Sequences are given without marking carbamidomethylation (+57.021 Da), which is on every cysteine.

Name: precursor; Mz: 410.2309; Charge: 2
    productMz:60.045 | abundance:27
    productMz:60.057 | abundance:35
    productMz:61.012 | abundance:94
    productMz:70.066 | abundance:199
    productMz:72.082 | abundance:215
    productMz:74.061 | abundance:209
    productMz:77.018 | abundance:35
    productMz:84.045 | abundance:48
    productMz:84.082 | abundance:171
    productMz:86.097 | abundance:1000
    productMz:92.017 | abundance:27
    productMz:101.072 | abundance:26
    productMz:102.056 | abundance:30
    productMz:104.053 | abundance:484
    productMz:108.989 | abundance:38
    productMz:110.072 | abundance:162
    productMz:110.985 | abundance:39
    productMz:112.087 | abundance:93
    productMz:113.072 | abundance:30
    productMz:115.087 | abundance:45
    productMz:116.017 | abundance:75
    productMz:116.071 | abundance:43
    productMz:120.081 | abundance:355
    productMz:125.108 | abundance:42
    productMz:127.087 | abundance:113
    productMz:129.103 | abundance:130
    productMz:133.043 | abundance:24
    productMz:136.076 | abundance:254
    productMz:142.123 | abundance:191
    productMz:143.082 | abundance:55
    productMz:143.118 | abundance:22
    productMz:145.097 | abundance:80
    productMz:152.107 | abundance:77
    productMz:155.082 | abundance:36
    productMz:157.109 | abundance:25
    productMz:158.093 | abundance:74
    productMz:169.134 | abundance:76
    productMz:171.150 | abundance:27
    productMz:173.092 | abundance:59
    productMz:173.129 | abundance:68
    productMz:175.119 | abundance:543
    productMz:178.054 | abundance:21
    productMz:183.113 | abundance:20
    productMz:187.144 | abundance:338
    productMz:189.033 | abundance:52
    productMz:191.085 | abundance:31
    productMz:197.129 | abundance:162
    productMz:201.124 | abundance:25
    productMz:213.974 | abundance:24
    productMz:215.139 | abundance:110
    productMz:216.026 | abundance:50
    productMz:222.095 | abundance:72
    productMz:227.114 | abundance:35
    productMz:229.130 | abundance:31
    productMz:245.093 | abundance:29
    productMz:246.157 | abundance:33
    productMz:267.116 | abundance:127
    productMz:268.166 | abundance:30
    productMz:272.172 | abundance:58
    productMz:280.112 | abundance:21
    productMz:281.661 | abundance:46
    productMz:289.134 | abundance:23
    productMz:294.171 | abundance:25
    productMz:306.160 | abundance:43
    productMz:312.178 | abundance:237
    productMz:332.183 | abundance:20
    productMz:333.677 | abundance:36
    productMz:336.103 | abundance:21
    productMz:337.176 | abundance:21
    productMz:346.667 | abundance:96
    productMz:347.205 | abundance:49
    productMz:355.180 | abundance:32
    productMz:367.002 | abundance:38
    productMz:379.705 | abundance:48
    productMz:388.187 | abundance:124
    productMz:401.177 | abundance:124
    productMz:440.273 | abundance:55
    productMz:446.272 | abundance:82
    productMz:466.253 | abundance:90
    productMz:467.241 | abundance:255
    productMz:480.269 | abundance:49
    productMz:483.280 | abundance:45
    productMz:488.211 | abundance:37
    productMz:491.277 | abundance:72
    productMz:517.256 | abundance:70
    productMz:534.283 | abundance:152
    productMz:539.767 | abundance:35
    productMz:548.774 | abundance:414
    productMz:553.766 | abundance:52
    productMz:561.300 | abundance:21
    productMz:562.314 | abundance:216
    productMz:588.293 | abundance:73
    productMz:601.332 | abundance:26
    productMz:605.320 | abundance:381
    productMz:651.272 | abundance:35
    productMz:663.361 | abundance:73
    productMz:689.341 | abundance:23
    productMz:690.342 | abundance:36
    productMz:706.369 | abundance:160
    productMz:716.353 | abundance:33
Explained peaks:
74.061	immonium T
86.097	immonium L/I
104.053	immonium M
112.087	immonium R-NH3
157.109	y1-H2O
158.093	y1-NH3
175.119	y1
187.144	a2
197.129	b2-H2O
215.139	b2
268.166	b3-H2O
289.134	y2-NH3
306.160	y2
517.256	y4-NH3
534.283	y4
588.293	y5-NH3
605.320	y5
689.341	y6-NH3
706.369	y6
Possible identities:
* LTAGK[Carbamyl]MR [90%]
Formula: C33H62N12O10S; Matched intensity: 39%; Cleavages seen: 5 of 6; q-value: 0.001; Protein match: 2-methylcitrate dehydratase (prpD, A0A0S4KNH1); Protein positions: 441-447; Protein's organism: Candidatus Nitrospira; Precursor neutral mass: 818.447 Da; Order not fixed by the main ion series: G4-K5

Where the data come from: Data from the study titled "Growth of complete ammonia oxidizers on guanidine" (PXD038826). Species: Candidatus Nitrospira inopinata. The digestion used trypsin. Spectra were acquired by HCD fragmentation; the instrument was Q Exactive HF.